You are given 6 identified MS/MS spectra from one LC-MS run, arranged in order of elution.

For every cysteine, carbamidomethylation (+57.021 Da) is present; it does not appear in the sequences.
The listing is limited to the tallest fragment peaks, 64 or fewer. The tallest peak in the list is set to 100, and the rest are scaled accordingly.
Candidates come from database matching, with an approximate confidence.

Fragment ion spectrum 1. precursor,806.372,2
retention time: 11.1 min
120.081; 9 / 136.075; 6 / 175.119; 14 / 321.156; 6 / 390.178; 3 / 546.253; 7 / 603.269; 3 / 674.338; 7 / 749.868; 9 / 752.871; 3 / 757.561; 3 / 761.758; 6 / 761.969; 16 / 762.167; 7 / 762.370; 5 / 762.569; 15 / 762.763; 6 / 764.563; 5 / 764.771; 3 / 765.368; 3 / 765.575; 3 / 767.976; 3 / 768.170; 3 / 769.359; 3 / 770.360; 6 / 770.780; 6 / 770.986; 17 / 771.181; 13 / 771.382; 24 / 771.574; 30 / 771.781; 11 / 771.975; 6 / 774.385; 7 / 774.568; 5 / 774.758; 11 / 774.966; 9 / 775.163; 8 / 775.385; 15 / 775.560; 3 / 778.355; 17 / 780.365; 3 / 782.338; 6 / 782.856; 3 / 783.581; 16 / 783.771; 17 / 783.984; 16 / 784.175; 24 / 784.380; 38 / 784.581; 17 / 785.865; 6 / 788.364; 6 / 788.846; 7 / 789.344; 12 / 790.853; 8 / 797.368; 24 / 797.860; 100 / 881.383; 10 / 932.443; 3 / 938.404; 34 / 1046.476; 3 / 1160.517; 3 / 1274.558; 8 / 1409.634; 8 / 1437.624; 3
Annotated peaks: 175.119 [y1], 881.383 [y10], 938.404 [y11], 390.178 [b4], 674.338 [b6], 932.443 [b10], 1046.476 [b12], 1160.517 [b14], 1274.558 [b15], 1437.624 [b16], 321.156 [y2-NH3], 546.253 [y12-NH3 2+], 603.269 [y13-NH3 2+], 770.360 [b8-H2O], 1409.634 [a16], 797.368 [precursor-H2O 2+], 797.860 [precursor-NH3 2+], 120.081 [immonium F], 136.075 [immonium Y]
Sequences that fit: {"GGFQNR[+14.0157]GGGSGGGGNYR": "99%"}
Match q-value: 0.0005; Neutral mass: 1610.729 Da

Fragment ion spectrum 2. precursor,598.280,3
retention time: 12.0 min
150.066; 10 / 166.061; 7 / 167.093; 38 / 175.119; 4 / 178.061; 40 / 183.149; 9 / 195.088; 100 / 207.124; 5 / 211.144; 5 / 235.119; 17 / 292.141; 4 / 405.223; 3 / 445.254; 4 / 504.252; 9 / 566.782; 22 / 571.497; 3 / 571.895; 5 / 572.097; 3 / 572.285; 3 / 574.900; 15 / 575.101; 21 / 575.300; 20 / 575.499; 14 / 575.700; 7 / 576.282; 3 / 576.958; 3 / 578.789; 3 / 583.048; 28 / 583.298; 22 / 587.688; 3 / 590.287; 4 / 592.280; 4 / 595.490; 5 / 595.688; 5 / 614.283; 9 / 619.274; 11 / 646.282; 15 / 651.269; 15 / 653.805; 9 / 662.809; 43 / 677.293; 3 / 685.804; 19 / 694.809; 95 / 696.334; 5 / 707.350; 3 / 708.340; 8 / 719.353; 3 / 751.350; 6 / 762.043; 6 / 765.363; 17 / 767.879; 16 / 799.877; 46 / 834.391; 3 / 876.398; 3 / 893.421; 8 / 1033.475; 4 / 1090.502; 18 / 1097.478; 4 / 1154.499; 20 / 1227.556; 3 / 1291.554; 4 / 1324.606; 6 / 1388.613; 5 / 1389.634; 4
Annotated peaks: 175.119 [y1], 504.252 [y5], 708.340 [y7], 765.363 [y8], 893.421 [y9], 1097.478 [y11], 1154.499 [y12], 1291.554 [y13], 646.282 [y13 2+], 1388.613 [y14], 694.809 [y14 2+], 751.350 [y15 2+], 799.877 [y16 2+], 195.088 [b2], 292.141 [b3], 405.223 [b4], 876.398 [y9-NH3], 1033.475 [y11-CH4SO], 1090.502 [y12-CH4SO], 1227.556 [y13-CH4SO], 614.283 [y13-CH4SO 2+], 1324.606 [y14-CH4SO], 662.809 [y14-CH4SO 2+], 685.804 [y14-H2O 2+], 719.353 [y15-CH4SO 2+], 767.879 [y16-CH4SO 2+], 167.093 [a2], 592.280 [precursor-H2O 3+], 183.149 [int(PI-CO)], 207.124 [int(HP-CO)], 211.144 [int(PI)], 235.119 [int(HP)], 445.254 [int(HPIP)]
Sequences that fit: {"GHPIPHGGM[+15.9949]QGGFGGQSR": "99%"}
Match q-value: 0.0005; Neutral mass: 1791.818 Da

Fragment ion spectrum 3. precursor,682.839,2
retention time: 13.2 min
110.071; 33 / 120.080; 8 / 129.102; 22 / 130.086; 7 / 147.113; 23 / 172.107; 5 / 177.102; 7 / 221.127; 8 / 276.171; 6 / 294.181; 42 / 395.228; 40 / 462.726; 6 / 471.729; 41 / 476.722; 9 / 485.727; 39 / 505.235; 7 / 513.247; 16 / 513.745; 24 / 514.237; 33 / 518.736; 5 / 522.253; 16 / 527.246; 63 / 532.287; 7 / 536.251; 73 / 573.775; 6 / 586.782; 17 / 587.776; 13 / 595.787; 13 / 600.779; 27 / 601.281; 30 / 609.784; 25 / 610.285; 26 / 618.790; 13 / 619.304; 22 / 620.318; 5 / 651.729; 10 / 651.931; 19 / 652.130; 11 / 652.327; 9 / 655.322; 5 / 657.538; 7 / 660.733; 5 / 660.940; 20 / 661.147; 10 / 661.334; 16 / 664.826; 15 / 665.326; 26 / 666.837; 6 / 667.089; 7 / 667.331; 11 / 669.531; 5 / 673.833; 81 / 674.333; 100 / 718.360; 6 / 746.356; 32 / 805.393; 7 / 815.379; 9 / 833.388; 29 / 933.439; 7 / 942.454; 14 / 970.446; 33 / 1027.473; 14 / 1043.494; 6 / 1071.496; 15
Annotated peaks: 147.113 [y1], 294.181 [y2], 395.228 [y3], 532.287 [y4], 933.439 [y9], 746.356 [b8], 833.388 [b9], 970.446 [b10], 485.727 [b10 2+], 1071.496 [b11], 536.251 [b11 2+], 609.784 [b12 2+], 129.102 [y1-H2O], 130.086 [y1-NH3], 276.171 [y2-H2O], 815.379 [b9-H2O], 476.722 [b10-H2O 2+], 527.246 [b11-H2O 2+], 600.779 [b12-H2O 2+], 177.102 [a2], 718.360 [a8], 805.393 [a9], 942.454 [a10], 1043.494 [a11], 673.833 [precursor-H2O 2+], 110.071 [immonium H], 120.080 [immonium F], 601.281 [b12-H2O 2+ iso1], 610.285 [b12 2+ iso1], 674.333 [precursor-H2O 2+ iso1]
Sequences that fit: {"GFGR[+14.0157]GGAESHTFK": "99%"}
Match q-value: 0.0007; Neutral mass: 1363.663 Da

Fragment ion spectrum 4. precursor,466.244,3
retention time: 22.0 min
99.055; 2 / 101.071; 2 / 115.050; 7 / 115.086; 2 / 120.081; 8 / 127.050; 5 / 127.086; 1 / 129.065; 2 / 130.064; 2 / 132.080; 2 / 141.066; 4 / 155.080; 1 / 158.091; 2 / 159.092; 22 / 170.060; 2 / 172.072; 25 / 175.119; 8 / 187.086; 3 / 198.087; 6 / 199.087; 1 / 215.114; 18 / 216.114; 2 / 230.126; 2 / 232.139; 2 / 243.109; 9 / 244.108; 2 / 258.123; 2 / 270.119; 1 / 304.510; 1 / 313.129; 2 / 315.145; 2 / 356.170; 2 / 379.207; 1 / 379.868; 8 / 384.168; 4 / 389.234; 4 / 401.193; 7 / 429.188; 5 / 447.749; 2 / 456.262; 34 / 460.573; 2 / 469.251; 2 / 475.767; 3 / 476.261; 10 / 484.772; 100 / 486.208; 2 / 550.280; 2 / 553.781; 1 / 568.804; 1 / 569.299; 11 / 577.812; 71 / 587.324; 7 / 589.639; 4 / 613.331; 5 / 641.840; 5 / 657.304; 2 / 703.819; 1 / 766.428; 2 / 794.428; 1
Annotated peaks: 175.119 [y1], 587.324 [y7], 456.262 [y10 2+], 484.772 [y11 2+], 577.812 [y12 2+], 613.331 [y13 2+], 641.840 [y14 2+], 115.050 [b2], 172.072 [b3], 243.109 [b4], 429.188 [b5], 486.208 [b6], 158.091 [y1-NH3], 447.749 [y10-NH3 2+], 476.261 [y11-NH3 2+], 569.299 [y12-NH3 2+], 215.114 [a4], 401.193 [a5], 460.573 [precursor-NH3 3+], 101.071 [int(GA-CO)], 127.086 [int(GP-CO)], 129.065 [int(GA)], 155.080 [int(GP)], 216.114 [int(WG-CO)], 230.126 [int(AW-CO)], 244.108 [int(WG)], 258.123 [int(AW)], 315.145 [int(GAW)], 159.092 [immonium W]
Sequences that fit: {"GGGAWGPGR[+14.0157]GGAGGLR": "90%"}
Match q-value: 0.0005; Neutral mass: 1395.710 Da

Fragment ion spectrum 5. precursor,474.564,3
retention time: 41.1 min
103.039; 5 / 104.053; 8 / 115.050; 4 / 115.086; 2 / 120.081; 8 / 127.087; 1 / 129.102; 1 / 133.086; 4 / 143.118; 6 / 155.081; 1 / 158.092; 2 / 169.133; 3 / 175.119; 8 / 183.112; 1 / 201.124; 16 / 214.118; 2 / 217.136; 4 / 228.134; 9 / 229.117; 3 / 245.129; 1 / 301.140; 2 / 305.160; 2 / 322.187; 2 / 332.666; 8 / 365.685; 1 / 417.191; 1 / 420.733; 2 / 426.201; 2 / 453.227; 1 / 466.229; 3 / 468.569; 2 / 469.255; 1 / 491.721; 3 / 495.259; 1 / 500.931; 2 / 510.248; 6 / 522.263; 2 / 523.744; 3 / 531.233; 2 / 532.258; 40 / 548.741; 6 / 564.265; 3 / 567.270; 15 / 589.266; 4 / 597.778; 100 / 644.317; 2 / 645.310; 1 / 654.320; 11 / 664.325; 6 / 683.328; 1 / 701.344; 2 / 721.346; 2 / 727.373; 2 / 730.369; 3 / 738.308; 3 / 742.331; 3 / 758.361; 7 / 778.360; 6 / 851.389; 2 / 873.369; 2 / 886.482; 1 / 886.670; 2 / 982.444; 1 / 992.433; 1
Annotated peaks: 175.119 [y1], 322.187 [y2], 453.227 [y3], 510.248 [y4], 567.270 [y5], 664.325 [y6], 332.666 [y6 2+], 721.346 [y7], 778.360 [y8], 532.258 [y10 2+], 597.778 [y11 2+], 654.320 [y12 2+], 115.050 [b2], 228.134 [b3], 644.317 [b6], 701.344 [b7], 758.361 [b8], 158.092 [y1-NH3], 305.160 [y2-NH3], 466.229 [y9-NH3 2+], 523.744 [y10-NH3 2+], 589.266 [y11-NH3 2+], 645.310 [y12-H2O 2+], 683.328 [b7-H2O], 730.369 [a8], 127.087 [int(GP-CO)], 155.081 [int(GP)], 417.191 [int(MDR[+14.0157])], 104.053 [immonium M], 120.081 [immonium F]
Sequences that fit: {"GGLMDR[+14.0157]GGPGGMFR": "99%"}
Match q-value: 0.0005; Neutral mass: 1420.670 Da

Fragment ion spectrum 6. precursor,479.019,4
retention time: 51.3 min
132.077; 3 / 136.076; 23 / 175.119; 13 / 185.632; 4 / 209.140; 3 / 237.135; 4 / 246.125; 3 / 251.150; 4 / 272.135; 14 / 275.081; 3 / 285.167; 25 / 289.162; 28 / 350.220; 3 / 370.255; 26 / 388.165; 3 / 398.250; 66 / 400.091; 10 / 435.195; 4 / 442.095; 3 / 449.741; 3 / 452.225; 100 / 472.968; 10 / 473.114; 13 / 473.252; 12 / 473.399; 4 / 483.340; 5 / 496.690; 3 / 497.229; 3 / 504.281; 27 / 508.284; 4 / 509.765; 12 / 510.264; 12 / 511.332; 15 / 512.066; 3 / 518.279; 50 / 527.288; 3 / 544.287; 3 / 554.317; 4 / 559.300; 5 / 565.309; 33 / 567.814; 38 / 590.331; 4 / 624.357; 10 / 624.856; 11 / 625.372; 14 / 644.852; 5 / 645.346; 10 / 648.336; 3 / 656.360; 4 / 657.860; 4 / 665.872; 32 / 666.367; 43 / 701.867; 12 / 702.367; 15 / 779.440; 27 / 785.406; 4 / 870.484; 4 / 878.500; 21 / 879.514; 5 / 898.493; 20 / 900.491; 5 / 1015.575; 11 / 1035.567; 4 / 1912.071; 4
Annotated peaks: 175.119 [y1], 289.162 [y2], 452.225 [y3], 565.309 [y4], 666.367 [y5], 779.440 [y6], 878.500 [y7], 1015.575 [y8], 508.284 [y8 2+], 644.852 [y10 2+], 701.867 [y11 2+], 285.167 [b2], 398.250 [b3], 511.332 [b4], 625.372 [b5], 785.406 [b6], 898.493 [b7], 1035.567 [b8], 518.279 [b8 2+], 567.814 [b9 2+], 624.357 [b10 2+], 272.135 [y2-NH3], 435.195 [y3-NH3], 648.336 [y5-H2O], 509.765 [b8-NH3 2+], 559.300 [b9-NH3 2+], 665.872 [b11-H2O 2+], 370.255 [a3], 483.340 [a4], 209.140 [int(HV-CO)], 237.135 [int(HV)], 251.150 [int(LH)], 275.081 [int(NC)], 350.220 [int(LHV)], 388.165 [int(LNC)], 136.076 [immonium Y], 510.264 [b8-NH3 2+ iso1], 624.856 [b10 2+ iso1], 702.367 [y11 2+ iso1]
Sequences that fit: {"RQLLNCLHVITLYNR": "99%"}
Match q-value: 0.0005; Neutral mass: 1912.047 Da

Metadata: The sample material stems from Homo sapiens. The study asks how inhibiting Type I protein arginine methyltransferases with GSK3368712 changes arginine methylation in cancer cell lines. Cells were treated with DMSO, GSK3368712, the PRMT5 inhibitor GSK3203591 or both for 4 days. Methylated peptides were enriched with antibodies against monomethyl, asymmetric dimethyl and symmetric dimethyl arginine. Digested with trypsin. Fragmentation used: HCD.